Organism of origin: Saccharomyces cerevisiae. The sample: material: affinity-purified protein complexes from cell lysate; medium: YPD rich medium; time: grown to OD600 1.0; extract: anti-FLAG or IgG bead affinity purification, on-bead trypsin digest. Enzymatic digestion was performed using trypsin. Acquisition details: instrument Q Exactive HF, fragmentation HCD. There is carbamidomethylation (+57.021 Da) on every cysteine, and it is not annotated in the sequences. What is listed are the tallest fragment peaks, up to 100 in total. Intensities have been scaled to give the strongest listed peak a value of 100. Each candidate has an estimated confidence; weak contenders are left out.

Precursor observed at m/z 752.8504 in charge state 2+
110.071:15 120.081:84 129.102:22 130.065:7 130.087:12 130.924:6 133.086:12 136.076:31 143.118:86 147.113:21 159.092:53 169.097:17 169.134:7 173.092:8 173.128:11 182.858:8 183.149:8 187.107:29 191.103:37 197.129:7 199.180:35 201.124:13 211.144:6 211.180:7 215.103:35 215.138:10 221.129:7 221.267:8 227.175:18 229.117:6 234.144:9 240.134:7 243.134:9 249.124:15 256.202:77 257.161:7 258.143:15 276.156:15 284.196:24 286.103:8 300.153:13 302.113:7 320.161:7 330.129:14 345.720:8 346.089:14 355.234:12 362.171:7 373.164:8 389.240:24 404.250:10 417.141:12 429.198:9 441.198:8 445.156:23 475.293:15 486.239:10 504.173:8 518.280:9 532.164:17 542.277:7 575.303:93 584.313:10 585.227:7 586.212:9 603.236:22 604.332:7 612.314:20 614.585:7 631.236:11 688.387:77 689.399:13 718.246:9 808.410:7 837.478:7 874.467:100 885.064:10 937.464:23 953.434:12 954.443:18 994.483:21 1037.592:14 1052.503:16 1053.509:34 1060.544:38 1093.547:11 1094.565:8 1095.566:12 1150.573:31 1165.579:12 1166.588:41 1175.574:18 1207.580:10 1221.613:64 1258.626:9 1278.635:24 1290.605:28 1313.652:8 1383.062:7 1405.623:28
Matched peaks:
147.113  y1
276.156  y2
389.240  y3
518.280  y4
575.303  y5
688.387  y6
874.467  y7
1060.544  y8
1175.574  y9
1290.605  y10
1405.623  y11
215.103  b2
330.129  b3
445.156  b4
631.236  b5
129.102  y1-H2O
130.087  y1-NH3
258.143  y2-H2O
187.107  a2
346.089  internal DDD
417.141  internal DDW
429.198  internal GELE
532.164  internal DDDW
159.092  immonium W
Matches:
1) VDDDWWLGELEK (confidence 99%)
Mods: none; Formula: C69H97N15O23; Bond coverage: 11 of 11; Protein: Actin-binding protein (ABP1, P15891); Location: 565-576; Taxon: Saccharomyces cerevisiae; Peptide ends: one end was not made by the enzyme